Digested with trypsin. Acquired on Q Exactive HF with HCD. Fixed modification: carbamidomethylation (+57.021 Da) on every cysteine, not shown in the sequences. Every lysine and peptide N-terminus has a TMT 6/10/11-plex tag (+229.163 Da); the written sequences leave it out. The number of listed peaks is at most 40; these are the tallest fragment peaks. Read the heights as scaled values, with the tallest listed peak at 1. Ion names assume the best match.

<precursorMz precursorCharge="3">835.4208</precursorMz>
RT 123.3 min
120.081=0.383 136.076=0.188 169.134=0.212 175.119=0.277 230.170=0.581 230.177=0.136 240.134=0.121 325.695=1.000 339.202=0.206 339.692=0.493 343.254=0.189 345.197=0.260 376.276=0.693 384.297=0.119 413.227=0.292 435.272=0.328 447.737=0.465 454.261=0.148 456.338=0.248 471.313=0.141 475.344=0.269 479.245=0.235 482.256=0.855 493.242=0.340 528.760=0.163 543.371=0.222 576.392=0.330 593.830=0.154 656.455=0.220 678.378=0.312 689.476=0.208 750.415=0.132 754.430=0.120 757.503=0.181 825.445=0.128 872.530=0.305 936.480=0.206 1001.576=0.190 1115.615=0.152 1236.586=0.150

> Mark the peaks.
y1 = 175.119, y3 = 435.272, y6 = 750.415, y8 = 936.480, y11 = 1236.586, b1 = 345.197, b2 = 482.256, b4 = 678.378, b4++ = 339.692, b5 = 825.445, b5++ = 413.227, b6++ = 493.242, b7++ = 528.760, a2 = 454.261, imm F = 120.081, tag ion = 230.170

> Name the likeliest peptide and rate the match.
DHPVFCALVNGEGEVTDFLR
Estimated confidence: 99%
Probable co-eluting peptide: LISLTDENALSGNEELTVK (3+), giving y1 = 376.276, b2 = 456.338, y2 = 475.344, b3 = 543.371, y3 = 576.392, b4 = 656.455, y4 = 689.476, b5 = 757.503, b6 = 872.530, b7 = 1001.576, b8 = 1115.615